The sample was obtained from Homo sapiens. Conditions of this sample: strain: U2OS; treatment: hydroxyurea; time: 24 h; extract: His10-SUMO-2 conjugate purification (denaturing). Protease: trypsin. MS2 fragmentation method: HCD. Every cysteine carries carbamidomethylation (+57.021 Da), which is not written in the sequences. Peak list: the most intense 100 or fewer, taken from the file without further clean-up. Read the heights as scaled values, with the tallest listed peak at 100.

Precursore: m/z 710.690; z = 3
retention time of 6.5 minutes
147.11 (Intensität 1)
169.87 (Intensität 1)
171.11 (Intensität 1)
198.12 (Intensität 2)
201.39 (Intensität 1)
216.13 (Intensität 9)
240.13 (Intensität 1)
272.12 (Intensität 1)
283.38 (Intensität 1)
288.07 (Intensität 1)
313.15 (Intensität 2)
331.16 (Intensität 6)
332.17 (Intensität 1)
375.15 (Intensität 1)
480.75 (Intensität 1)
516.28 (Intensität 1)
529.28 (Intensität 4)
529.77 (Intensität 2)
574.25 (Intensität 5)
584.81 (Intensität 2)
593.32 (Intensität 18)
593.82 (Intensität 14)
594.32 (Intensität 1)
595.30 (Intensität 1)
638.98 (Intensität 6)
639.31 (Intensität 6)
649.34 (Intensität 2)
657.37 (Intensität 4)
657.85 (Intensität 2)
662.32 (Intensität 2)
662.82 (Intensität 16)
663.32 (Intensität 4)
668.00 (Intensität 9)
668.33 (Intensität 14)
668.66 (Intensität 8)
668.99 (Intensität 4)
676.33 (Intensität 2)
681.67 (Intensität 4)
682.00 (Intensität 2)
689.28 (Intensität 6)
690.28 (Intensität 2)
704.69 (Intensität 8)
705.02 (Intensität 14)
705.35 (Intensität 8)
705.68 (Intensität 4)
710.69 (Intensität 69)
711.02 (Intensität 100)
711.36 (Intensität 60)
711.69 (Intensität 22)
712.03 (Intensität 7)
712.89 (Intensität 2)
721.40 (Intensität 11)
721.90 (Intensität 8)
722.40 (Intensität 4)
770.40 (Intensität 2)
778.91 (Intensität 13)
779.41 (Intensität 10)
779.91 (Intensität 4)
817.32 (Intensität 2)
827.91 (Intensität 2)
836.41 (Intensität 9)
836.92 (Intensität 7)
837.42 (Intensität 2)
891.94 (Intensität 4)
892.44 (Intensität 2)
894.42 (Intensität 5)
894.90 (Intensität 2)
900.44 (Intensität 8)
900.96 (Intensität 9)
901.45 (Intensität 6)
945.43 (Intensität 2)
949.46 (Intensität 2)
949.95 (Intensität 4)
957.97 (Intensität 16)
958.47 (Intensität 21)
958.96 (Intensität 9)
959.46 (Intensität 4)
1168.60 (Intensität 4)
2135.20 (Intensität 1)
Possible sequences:
1) SKDQDDQKPGPSERSRATK (high, 99%)
Chemical formula: C85H144N30O34
Calculated mass: 2129.0461 Da
Organism: Homo sapiens
Neutral mass: 2129.048 Da
Peak assignments: [(147.11, "y1"), (516.28, "y9 2+"), (593.32, "y11 2+"), (657.37, "y12 2+"), (721.40, "y13 2+"), (778.91, "y14 2+"), (836.41, "y15 2+"), (900.44, "y16 2+"), (957.97, "y17 2+"), (638.98, "y17 3+"), (681.67, "y18 3+"), (216.13, "b2"), (331.16, "b3"), (574.25, "b5"), (689.28, "b6"), (817.32, "b7"), (945.43, "b8"), (1168.60, "y11-NH3"), (584.81, "y11-NH3 2+"), (712.89, "y13-NH3 2+"), (770.40, "y14-NH3 2+"), (827.91, "y15-NH3 2+"), (891.94, "y16-NH3 2+"), (949.46, "y17-NH3 2+"), (198.12, "b2-H2O"), (313.15, "b3-H2O"), (704.69, "precursor-H2O 3+"), (705.02, "precursor-NH3 3+"), (710.69, "precursor 3+"), (332.17, "b3 isotope"), (593.82, "y11 2+ isotope"), (639.31, "y17 3+ isotope"), (690.28, "b6 isotope"), (705.35, "precursor-NH3 3+ isotope"), (705.68, "precursor-NH3 3+ 2nd isotope"), (711.02, "precursor 3+ isotope"), (711.36, "precursor 3+ 2nd isotope"), (711.69, "precursor 3+ 3rd isotope"), (721.90, "y13 2+ isotope"), (722.40, "y13 2+ 2nd isotope"), (779.41, "y14 2+ isotope"), (779.91, "y14 2+ 2nd isotope"), (836.92, "y15 2+ isotope"), (837.42, "y15 2+ 2nd isotope"), (892.44, "y16-NH3 2+ isotope"), (949.95, "y17-NH3 2+ isotope"), (958.47, "y17 2+ isotope")]